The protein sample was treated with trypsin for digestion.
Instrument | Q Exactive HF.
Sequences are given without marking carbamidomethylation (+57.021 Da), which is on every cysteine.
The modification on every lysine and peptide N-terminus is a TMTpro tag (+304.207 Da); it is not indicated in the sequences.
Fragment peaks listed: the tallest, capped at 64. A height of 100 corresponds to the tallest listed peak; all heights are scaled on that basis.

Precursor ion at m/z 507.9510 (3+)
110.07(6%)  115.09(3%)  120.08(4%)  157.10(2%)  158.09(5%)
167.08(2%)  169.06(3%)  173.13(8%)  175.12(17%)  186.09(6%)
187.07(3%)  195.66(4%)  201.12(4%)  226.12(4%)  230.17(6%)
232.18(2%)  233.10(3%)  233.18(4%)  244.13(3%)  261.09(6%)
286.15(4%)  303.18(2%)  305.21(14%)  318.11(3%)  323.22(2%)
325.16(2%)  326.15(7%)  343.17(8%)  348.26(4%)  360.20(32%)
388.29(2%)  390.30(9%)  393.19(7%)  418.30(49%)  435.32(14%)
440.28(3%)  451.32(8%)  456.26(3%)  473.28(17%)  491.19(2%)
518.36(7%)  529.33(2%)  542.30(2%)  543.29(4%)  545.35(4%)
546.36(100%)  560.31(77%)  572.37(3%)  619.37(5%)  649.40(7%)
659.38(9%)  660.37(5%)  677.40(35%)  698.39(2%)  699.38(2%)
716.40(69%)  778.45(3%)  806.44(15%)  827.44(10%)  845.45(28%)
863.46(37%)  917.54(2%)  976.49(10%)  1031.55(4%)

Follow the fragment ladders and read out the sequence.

A precursor at m/z 507.9510 with charge 3+ means a neutral mass of 1520.831 Da.

y ions: C-terminus first, starting mass water plus a proton (19.018):
y1 175.12: +156.10 = R
y2 303.18: +128.06 = Q
y3 360.20: +57.02 = G
y4 473.28: +113.08 = L/I
y5 560.31: +87.03 = S
y6 659.38: +99.07 = V
y7 716.40: +57.02 = G
y8 845.45: +129.05 = E
y9 976.49: +131.04 = M
Remainder from the last y ion to MH+: 545.35 = possibly L/I + Q, after taking off the terminal +304.21

Reading from the N-terminal end, the b series starts at a proton (1.007):
b1 418.30: +417.29 = L/I with the terminal +304.21
b2 546.36: +128.06 = Q
b3 677.40: +131.04 = M
b4 806.44: +129.04 = E
b5 863.46: +57.02 = G

The matched peptide reads LQMEGVSLGQR and has a calculated mass of 1520.831 Da. These steps cannot tell L from I.

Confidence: secure, 99%
Peaks accounted for: 546.36 [b2+], 560.31 [y5+], 716.40 [y7+], 418.30 [b1+], 863.46 [b5+], 677.40 [b3+], 360.20 [y3+], 845.45 [y8+], 175.12 [y1+], 473.28 [y4+], 806.44 [b4+], 305.21 [tag ion], 827.44 [y8-H2O+], 976.49 [y9+], 659.38 [y6+], 390.30 [a1+], 173.13 [internal SL-CO], 343.17 [y3-NH3+], 518.36 [a2+], 649.40 [a3+], 261.09 [internal ME], 186.09 [internal GQ], 158.09 [y1-NH3+], 660.37 [b3-NH3+], 226.12 [internal GVS-H2O], 201.12 [internal SL], 286.15 [y2-NH3+], 543.29 [y5-NH3+], 1031.55 [b7-H2O+], 169.06 [internal EG-H2O], 244.13 [internal GVS], 456.26 [y4-NH3+], 778.45 [a4+], 318.11 [internal MEG], 233.10 [internal ME-CO], 187.07 [internal EG], 303.18 [y2+], 529.33 [b2-NH3+], 699.38 [y7-NH3+], 698.39 [y7-H2O+], 157.10 [internal GV], 542.30 [y5-H2O+]